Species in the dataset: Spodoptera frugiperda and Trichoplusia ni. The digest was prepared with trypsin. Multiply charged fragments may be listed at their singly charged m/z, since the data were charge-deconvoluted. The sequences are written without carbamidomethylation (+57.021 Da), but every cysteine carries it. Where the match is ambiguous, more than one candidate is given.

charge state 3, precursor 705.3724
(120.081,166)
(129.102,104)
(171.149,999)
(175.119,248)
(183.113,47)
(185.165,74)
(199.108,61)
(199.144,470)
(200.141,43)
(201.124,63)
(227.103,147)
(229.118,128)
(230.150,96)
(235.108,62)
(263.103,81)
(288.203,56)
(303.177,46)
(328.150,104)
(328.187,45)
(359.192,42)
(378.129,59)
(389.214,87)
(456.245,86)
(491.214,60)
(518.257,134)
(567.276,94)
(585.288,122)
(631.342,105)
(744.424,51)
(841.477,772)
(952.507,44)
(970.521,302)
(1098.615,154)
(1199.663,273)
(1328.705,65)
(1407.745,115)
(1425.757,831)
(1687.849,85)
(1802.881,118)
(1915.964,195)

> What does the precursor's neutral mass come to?
Result 2113.095 Da; calc: (m/z − 1.00728) × 3.

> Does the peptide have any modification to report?
No modification to report.

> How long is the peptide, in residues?
The peptide is 18 residues long.

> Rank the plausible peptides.
VVLDFDPETKEPLIEVDR
Match probability: 0.99

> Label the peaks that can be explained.
imm. F at 120.08, a2 at 171.15, y1 at 175.12, internal-PE-CO at 199.11, b2 at 199.14, internal-LD-CO at 201.12, internal-PE at 227.10, internal-LD at 229.12, internal-TK at 230.15, internal-DF-CO at 235.11, internal-DF at 263.10, internal-PET at 328.15, internal-VLD at 328.19, internal-ETK at 359.19, internal-DFD at 378.13, y3 at 389.21, internal-PETK at 456.25, internal-LDFD at 491.21, y4 at 518.26, internal-PETKE at 585.29, y5 at 631.34, y6 at 744.42, y7 at 841.48, y8-H2O at 952.51, y8 at 970.52, y9 at 1098.62, y10 at 1199.66, y11 at 1328.71, y12-H2O at 1407.75, y12 at 1425.76, y14 at 1687.85, y15 at 1802.88, y16 at 1915.96

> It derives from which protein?
DNA helicase (LOC118267387, A0A9R0D1R2, Spodoptera frugiperda), residues 1173 to 1190 (not unique: other genes encoding it, 1).

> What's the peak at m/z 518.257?
The annotation at m/z 518.257 is y4, which stands for the last 4 residues (EVDR), charge 1+.